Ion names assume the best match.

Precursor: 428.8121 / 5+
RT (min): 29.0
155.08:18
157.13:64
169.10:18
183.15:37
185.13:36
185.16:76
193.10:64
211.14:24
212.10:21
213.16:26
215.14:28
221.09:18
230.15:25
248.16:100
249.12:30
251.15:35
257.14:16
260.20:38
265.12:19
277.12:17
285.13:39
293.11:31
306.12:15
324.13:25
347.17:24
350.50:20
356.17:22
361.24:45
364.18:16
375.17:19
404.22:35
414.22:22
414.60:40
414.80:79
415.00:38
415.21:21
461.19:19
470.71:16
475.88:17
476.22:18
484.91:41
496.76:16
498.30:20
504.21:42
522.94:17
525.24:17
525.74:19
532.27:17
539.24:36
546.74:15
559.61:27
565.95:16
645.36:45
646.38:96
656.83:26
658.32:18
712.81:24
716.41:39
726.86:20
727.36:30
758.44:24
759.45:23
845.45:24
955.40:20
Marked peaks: 248.16 [y2 +TK], 361.24 [y3 +I], 498.30 [y4 +H], 716.41 [y6 +AF], 845.45 [y7 +E], 496.76 [y8++ +F], 658.32 [y11++ +ADH], 726.86 [y12++ +H], 484.91 [y12+++], 414.60 [y18^5], 169.10 [b2 +AP], 712.81 [b13++], 230.15 [y2-H2O], 414.22 [y7-H2O++], 212.10 [PGG internal], 324.13 [HAD internal], 356.17 [AFH internal], 375.17 [PGGY internal], 461.19 [HADH internal], 504.21 [PGGYE internal], 414.80 [y18^5 iso1], 415.00 [y18^5 iso2], 415.21 [y18^5 iso3], 727.36 [y12++ iso1]
Interpretation: APGGYEIHADHFEAFHITK, 99%
Modifications: none
Calculated monoisotopic mass: 2139.0174 Da
Precursor error: +3.1 ppm
Explained intensity: 40%
Bond coverage: 10 of 18
Protein match: Asparagine--tRNA ligase (asnS, B5Y849)
Residues: 80-98
Species: Coprothermobacter proteolyticus
Observed mass: 2139.024 Da

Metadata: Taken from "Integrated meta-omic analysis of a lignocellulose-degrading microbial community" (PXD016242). Conditions of this sample: organism: SEM1b microbial consortium (Ruminiclostridium thermocellum, Coprothermobacter proteolyticus, Methanothermobacter thermautotrophicus and others); material: cells from culture; medium: spruce cellulose medium; time: 23 h. Protease: trypsin. For these measurements the instrument was Q Exactive and fragmentation was done by HCD.